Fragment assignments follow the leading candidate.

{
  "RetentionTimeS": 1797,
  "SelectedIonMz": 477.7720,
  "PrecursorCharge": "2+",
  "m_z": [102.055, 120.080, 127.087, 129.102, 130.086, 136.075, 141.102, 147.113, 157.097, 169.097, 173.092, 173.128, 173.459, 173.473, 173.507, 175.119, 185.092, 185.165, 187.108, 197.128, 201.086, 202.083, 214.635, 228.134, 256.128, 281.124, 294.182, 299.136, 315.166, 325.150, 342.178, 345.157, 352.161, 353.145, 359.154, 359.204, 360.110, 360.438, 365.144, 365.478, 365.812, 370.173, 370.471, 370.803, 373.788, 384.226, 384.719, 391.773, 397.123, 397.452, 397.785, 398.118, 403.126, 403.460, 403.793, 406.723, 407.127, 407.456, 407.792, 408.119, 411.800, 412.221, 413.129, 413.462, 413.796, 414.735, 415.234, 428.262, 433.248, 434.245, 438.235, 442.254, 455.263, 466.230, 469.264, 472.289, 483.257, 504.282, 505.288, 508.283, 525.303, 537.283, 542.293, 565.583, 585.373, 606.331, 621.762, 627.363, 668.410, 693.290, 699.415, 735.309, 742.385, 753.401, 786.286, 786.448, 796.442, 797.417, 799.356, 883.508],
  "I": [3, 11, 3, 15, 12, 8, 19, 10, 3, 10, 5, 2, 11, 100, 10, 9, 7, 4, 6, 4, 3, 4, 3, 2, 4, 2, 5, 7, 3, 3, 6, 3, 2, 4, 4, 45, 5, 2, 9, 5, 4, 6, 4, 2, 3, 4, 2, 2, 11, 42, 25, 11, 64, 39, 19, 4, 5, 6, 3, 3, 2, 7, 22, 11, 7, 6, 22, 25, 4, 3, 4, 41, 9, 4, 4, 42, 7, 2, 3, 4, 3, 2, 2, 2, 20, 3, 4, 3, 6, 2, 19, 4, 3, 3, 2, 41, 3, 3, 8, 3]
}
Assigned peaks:
141.10 → a2+
169.10 → b2+
175.12 → y1+
228.13 → a3+
256.13 → b3+
281.12 → int(PSN-H2O)
299.14 → int(PSN)
315.17 → int(SNI)
342.18 → y3-NH3+
352.16 → b4-H2O+
353.15 → b4-NH3+
359.20 → y3+
370.17 → b4+
384.72 → y7-H2O++
412.22 → int(PSNI)
433.25 → y8-H2O++
442.25 → y8++
455.26 → y4-NH3+
466.23 → b5-NH3+
469.26 → prec-NH3++
472.29 → y4+
483.26 → b5+
525.30 → int(PSNII)
585.37 → y5+
699.42 → y6+
786.45 → y7+
883.51 → y8+
Candidates, best first:
- APSNIIPSR (prob. 0.99)
Mods: none; Elemental formula: C41H71N13O13; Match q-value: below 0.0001; Residues the ladder does not order: P7-S8

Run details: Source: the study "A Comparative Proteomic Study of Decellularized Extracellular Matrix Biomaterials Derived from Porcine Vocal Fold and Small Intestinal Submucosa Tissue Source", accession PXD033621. organism=Sus scrofa. Conditions of this sample: material: vocal fold; treatment: decellularized. The peptides come from proteins digested with trypsin. Acquisition was done on Orbitrap Fusion.